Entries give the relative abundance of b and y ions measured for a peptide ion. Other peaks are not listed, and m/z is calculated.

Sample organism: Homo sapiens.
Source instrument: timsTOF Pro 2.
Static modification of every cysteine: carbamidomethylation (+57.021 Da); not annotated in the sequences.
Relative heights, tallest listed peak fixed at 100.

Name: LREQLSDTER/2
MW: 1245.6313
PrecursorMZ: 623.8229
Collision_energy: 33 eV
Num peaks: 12
399.2350 31 b3
405.2092 100 y3
527.2936 28 b4
607.2682 25 y5
640.3777 36 b5
720.3522 24 y6
727.4097 27 b6
842.4366 30 b7
848.4108 25 y7
943.4843 35 b8
977.4534 29 y8
1072.5270 19 b9

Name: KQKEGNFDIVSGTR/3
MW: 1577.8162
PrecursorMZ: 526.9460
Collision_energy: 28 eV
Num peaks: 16
333.1881 30 y3
385.2558 31 b3
420.2201 15 y4
474.2327 45 b8++
519.2885 100 y5
571.3198 34 b5
580.3090 43 b10++
632.3726 66 y6
747.3995 32 y7
832.4312 33 b7
894.4680 13 y8
947.4581 66 b8
1008.5109 25 y9
1060.5422 10 b9
1065.5323 19 y10
1194.5750 15 y11

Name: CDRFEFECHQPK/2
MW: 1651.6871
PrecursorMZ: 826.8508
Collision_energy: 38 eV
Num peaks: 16
244.1656 100 y2
372.2242 34 y3
432.1660 10 b3
509.2831 17 y4
579.2344 15 b4
669.3137 22 y5
708.2770 30 b5
798.3563 28 y6
855.3454 26 b6
945.4247 22 y7
984.3880 30 b7
1074.4673 16 y8
1144.4187 11 b8
1221.5358 14 y9
1281.4775 14 b9
1409.5361 17 b10

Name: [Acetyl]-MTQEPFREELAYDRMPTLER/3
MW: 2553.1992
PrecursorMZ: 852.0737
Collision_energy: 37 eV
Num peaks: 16
403.1646 60 b3
451.7475 75 y7++
532.2072 66 b4
615.3461 45 y5
682.8532 100 y11++
746.3865 46 y6
747.3745 64 y12++
904.9172 98 b14++
963.4805 31 y15++
1018.9639 53 b16++
1061.4720 11 b8
1126.0298 80 b18++
1190.5146 52 b9
1190.5510 55 b19++
1191.0813 57 y19++
1374.6359 19 b11

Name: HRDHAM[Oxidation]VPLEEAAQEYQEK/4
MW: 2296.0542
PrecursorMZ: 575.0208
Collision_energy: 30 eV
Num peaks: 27
276.1554 36 y2
294.1673 30 b2
309.1488 24 b5++
382.6665 30 b6++
404.2140 28 y3
409.1942 20 b3
432.2007 59 b7++
480.7271 47 b8++
537.2691 47 b9++
546.2532 30 b4
567.2773 45 y4
601.7904 100 b10++
617.2903 50 b5
666.3117 37 b11++
669.3146 8 y11++
696.3199 33 y5
701.8303 55 b12++
737.3488 35 b13++
764.3257 26 b6
824.3785 23 y6
863.3941 58 b7
895.4156 44 y7
966.4527 5 y8
1073.5309 19 b9
1095.4952 12 y9
1202.5735 23 b10
1224.5378 21 y10

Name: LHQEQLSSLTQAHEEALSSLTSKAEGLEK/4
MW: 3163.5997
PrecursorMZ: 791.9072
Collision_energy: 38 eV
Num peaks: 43
251.1503 62 b2
379.2088 40 b3
418.7167 62 b7++
446.2609 53 y4
481.7613 48 y9++
508.2514 61 b4
569.2986 47 b10++
575.3035 62 y5
581.8193 57 y11++
625.3353 72 y12++
636.3100 49 b5
646.3406 56 y6
681.8774 93 y13++
717.3959 36 y14++
737.3759 58 b13++
749.3940 93 b6
774.4356 28 y7
781.9172 36 y15++
801.8972 38 b14++
836.4261 31 b7
846.4385 76 y16++
861.4677 43 y8
866.4185 100 b15++
901.9370 82 b16++
914.9680 80 y17++
923.4581 17 b8
950.4866 68 y18++
958.4791 75 b17++
962.5153 38 y9
1014.5158 79 y19++
1036.5422 15 b9
1045.5111 43 b19++
1065.0397 40 y20++
1075.5994 40 y10
1102.0531 43 b20++
1121.5817 31 y21++
1162.6313 37 y11
1165.0978 33 y22++
1208.6138 60 y23++
1249.6635 7 y12
1265.1558 43 y24++
1265.6484 54 b11
1691.8698 28 y16

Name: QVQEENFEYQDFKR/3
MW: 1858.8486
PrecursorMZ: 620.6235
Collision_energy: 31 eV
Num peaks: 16
356.1928 19 b3
428.7192 21 y6++
450.2823 24 y3
485.2354 23 b4
565.3093 42 y4
614.2780 33 b5
623.7962 21 y9++
688.3175 25 y10++
693.3679 22 y5
752.8388 31 y11++
816.8681 25 y12++
856.4312 100 y6
875.3893 19 b7
985.4738 19 y7
1004.4319 14 b8
1132.5422 18 y8

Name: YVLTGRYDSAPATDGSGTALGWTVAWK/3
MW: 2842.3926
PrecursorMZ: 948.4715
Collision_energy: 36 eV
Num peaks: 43
263.1390 46 b2
333.1921 59 y2
404.2292 43 y3
477.2708 38 b4
480.7687 47 y8++
503.2976 64 y4
563.7800 56 b10++
604.3453 48 y5
612.3064 64 b11++
638.8379 41 y12++
647.8250 55 b12++
667.3486 51 y13++
690.3933 24 b6
755.8622 43 b14++
775.3859 55 y15++
784.3730 91 b15++
790.4246 32 y6
827.8890 30 b16++
847.4461 26 y7
853.4567 45 b7
856.3997 43 b17++
859.4308 100 y17++
894.9494 58 y18++
906.9236 30 b18++
942.4421 76 b19++
960.5302 49 y8
968.4836 30 b8
998.9842 91 b20++
1027.4949 42 b21++
1031.5673 58 y9
1055.5156 34 b9
1126.5527 62 b10
1132.6150 32 y10
1184.0719 38 y23++
1189.6365 22 y11
1220.5927 37 b24++
1234.5957 43 y24++
1256.1112 15 b25++
1291.1377 34 y25++
1294.6426 24 b12
1333.6899 19 y13
1448.7168 32 y14
1567.7388 12 b15

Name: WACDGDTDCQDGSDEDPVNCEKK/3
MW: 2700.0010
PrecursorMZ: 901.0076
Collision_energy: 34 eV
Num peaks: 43
258.1237 29 b2
275.2078 31 y2
339.6656 14 y5++
404.2504 20 y3
418.1544 40 b3
437.7262 62 y7++
495.2397 41 y8++
533.1813 23 b4
559.7610 18 y9++
564.2810 4 y4
590.2028 19 b5
617.2744 50 y10++
660.7905 22 y11++
678.3239 70 y5
689.3012 30 y12++
705.2297 17 b6
746.8146 38 y13++
777.3923 11 y6
806.2774 33 b7
810.8439 30 y14++
874.4451 46 y7
890.8593 27 y15++
921.3043 23 b8
948.3727 27 y16++
989.4720 25 y8
998.8966 49 y17++
1056.4100 31 y18++
1081.3350 18 b9
1084.9208 39 y19++
1118.5146 10 y9
1142.4342 68 y20++
1209.3936 13 b10
1222.4496 100 y21++
1233.5416 9 y10
1257.9681 40 y22++
1277.9551 21 b22++
1320.5736 16 y11
1324.4205 15 b11
1377.5951 14 y12
1381.4420 15 b12
1468.4740 13 b13
1492.6221 18 y13
1583.5010 26 b14

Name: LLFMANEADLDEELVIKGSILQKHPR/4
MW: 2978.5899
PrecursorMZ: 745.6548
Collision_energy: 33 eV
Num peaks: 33
227.1754 41 b2
272.1717 46 y2
374.2438 62 b3
409.2306 53 y3
489.7958 74 y8++
505.2843 48 b4
537.3256 32 y4
576.3214 39 b5
582.3540 38 y10++
638.8961 55 y11++
665.3842 55 y5
688.4302 64 y12++
690.3643 39 b6
744.9723 79 y13++
778.4683 19 y6
809.4936 46 y14++
819.4069 54 b7
874.0149 96 y15++
891.5523 31 y7
931.5283 21 y16++
978.5844 30 y8
988.0704 65 y17++
1001.5137 18 b18++
1005.4710 24 b9
1035.6058 6 y9
1045.5839 47 y18++
1081.1024 100 y19++
1145.6237 39 y20++
1163.7008 29 y10
1202.6451 41 y21++
1238.1637 61 y22++
1276.7848 32 y11
1375.8533 49 y12

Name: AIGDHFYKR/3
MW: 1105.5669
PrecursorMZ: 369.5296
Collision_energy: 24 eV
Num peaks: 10
303.2139 23 y2
375.7059 45 y5++
433.2194 32 y6++
461.7301 81 y7++
466.2773 89 y3
518.2722 26 y8++
613.3456 100 y4
750.4045 25 y5
865.4315 11 y6
922.4530 24 y7

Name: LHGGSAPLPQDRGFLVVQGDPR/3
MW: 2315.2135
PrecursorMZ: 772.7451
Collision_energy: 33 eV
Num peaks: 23
251.1503 39 b2
272.1717 76 y2
365.1932 47 b4
523.2623 50 b6
537.2723 39 b11++
572.2787 11 y5
620.3151 70 b7
622.3489 28 y11++
671.3471 15 y6
717.3679 44 b14++
733.3992 20 b8
770.4155 17 y7
773.9099 34 b15++
792.4181 46 y14++
823.4441 32 b16++
830.4519 33 b9
872.9783 28 b17++
897.4865 51 y16++
937.0076 30 b18++
976.5211 30 y18++
1005.0318 36 y19++
1023.0318 57 b20++
1033.5425 100 y20++